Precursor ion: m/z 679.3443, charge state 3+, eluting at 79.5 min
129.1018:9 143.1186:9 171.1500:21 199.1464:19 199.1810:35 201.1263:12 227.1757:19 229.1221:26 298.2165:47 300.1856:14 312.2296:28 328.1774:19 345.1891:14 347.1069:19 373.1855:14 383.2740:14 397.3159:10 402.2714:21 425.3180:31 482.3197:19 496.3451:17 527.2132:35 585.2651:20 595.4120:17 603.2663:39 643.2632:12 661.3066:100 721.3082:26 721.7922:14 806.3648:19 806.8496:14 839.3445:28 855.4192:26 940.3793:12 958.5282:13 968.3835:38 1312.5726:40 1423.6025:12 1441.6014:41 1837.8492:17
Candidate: VVLIAVPGAFTPTC(gsh)SQK
Probability correct: 0.20
Lower-ranked matches: VVLLAVPGAFTPTC(gsh)SQK (0.20)
I/L variants: identical fragment masses.
Labelled peaks (first sequence):
mz,ion
129.10,y1-H2O+
171.15,a2+
199.15,b2+
312.23,b3+
373.19,int PGAF
397.32,a4+
425.32,b4+
496.35,b5+
595.41,b6+
721.31,y11++
806.36,y13++
968.38,y6+
1423.60,y11-H2O+
1441.60,y11+
1837.85,y15+

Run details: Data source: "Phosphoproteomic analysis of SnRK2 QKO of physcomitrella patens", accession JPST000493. Sample details: organism: Physcomitrella patens. Proteolysis: trypsin. The mass spectrometer used for acquisition was TripleTOF 5600.